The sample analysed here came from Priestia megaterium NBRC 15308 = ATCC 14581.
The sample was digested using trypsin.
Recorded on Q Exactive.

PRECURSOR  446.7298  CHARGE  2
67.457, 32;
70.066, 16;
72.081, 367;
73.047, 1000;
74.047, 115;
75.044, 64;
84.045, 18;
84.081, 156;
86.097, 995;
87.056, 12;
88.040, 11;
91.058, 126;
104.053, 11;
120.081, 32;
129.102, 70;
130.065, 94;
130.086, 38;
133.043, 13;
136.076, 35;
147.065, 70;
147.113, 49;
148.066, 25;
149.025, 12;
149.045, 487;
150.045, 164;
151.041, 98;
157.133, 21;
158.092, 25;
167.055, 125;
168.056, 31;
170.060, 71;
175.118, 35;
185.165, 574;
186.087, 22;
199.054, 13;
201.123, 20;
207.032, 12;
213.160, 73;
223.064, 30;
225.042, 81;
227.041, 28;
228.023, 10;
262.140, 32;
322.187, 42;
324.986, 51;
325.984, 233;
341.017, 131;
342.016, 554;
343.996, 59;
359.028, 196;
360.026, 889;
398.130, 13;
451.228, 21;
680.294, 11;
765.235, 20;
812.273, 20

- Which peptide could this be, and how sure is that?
  LVNDEFR
Est. probability: 0.90

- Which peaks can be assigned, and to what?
  175.118 -> y1+, 322.187 -> y2+, 451.228 -> y3+, 680.294 -> y5+, 213.160 -> b2+, 158.092 -> y1-NH3+, 185.165 -> a2+, 72.081 -> V immonium, 84.045 -> E-H2O immonium, 86.097 -> L/I immonium, 87.056 -> N immonium, 88.040 -> D immonium, 120.081 -> F immonium

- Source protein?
  SpoOM family protein (BG04_945, A0A0B6AEN2), residues 22 to 28.

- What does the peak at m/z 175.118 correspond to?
  That's y1+ at m/z 175.118, in other words the last residue (R), charge 1+.